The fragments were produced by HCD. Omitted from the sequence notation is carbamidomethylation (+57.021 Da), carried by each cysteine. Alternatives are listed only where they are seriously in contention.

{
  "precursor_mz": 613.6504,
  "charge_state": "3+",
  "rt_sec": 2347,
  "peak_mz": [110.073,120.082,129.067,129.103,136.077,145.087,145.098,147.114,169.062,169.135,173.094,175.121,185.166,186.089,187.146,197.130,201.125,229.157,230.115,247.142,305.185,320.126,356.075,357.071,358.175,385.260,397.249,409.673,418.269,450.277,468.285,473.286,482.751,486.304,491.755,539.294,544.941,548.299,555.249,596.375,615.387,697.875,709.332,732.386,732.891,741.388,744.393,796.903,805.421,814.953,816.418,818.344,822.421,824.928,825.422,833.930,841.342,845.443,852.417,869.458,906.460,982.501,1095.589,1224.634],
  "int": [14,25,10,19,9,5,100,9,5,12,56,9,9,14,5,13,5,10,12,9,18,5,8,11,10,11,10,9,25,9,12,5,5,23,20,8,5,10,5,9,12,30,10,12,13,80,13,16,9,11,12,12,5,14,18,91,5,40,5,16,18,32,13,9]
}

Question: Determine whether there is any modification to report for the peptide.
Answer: No, none.

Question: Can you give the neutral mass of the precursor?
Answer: Multiplying (m/z − 1.00728) by 3 gives a neutral mass of 1837.929 Da.

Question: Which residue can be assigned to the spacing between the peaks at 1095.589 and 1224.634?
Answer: That is a gap of 129.045, so it matches glutamate (E) (residue mass 129.043).

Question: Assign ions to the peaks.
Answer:
  229.157 y2
  385.260 y3
  486.304 y4
  744.393 y6
  845.443 y7
  982.501 y8
  491.755 y8^2+
  1095.589 y9
  548.299 y9^2+
  1224.634 y10
  697.875 y12^2+
  741.388 y13^2+
  805.421 y14^2+
  833.930 y15^2+
  173.094 b2
  230.115 b3
  358.175 b4
  482.751 y8-H2O^2+
  539.294 y9-H2O^2+
  732.386 y13-H2O^2+
  824.928 y15-H2O^2+
  825.422 y15-NH3^2+
  145.098 a2
  129.067 internal-AG
  186.089 internal-GQ
  110.073 immonium H
  732.891 y13-H2O^2+ isotope

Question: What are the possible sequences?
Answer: TAGQSGLELHTEETRPL
How sure: firm, 99%

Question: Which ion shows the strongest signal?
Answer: m/z 145.098 is identified as a2, representing the first 2 residues (TA), charge 1+, minus CO.

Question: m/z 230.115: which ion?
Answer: Peak at m/z 230.115, assigned b3: the first 3 residues (TAG), charge 1+.

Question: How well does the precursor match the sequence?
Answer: Error in ppm: +6.7 (calculated m/z 613.6463).